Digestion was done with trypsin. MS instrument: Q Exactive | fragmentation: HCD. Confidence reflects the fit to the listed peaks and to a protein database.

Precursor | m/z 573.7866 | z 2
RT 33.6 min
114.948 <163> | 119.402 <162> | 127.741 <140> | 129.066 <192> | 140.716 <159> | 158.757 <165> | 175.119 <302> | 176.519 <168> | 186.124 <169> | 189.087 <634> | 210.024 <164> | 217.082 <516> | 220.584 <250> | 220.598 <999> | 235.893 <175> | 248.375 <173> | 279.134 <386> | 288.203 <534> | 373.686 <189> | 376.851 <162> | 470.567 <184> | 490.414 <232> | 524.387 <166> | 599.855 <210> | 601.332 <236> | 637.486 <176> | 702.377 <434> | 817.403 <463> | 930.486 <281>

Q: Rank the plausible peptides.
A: {"SELDTPTDLR": "high, 99%"}

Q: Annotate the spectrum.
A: y1 (175.12) | a2 (189.09) | b2 (217.08) | y2 (288.20) | y5 (601.33) | y6 (702.38) | y7 (817.40) | y8 (930.49)